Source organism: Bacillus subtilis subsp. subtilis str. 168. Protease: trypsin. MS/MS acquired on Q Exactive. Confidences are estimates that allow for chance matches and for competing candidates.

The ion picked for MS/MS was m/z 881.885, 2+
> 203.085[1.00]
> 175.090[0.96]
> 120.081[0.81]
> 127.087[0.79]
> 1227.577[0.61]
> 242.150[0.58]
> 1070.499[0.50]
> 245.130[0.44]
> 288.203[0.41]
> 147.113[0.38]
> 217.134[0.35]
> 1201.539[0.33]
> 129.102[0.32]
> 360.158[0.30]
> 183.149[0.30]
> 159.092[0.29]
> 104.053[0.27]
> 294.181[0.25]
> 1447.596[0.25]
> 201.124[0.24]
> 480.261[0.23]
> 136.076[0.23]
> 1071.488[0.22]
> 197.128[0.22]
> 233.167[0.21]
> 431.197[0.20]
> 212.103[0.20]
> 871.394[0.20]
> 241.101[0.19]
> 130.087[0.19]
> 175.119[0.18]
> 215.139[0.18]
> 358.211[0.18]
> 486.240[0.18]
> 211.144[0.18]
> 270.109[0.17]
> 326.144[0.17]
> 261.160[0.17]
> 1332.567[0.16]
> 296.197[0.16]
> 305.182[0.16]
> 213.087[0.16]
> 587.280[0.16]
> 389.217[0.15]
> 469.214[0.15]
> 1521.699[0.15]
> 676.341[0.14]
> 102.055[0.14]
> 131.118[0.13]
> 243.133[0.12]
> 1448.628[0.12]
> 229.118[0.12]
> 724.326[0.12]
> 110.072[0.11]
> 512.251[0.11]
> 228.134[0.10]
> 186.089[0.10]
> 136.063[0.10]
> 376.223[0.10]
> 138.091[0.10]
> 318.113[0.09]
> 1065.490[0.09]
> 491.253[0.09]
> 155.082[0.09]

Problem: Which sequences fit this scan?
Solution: AMLDMMAQFDEWFK
Posterior probability: 0.99
Could also be: none found

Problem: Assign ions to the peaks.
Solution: 102.055 [Imm-E], 104.053 [Imm-M], 120.081 [Imm-F], 129.102 [y1-H2O], 130.087 [y1-NH3], 147.113 [y1], 159.092 [Imm-W], 175.090 [a2], 203.085 [b2], 294.181 [y2], 360.158 [int MLD], 431.197 [b4], 480.261 [y3], 724.326 [y5], 871.394 [y6], 1070.499 [y8], 1201.539 [y9], 1332.567 [y10], 1447.596 [y11]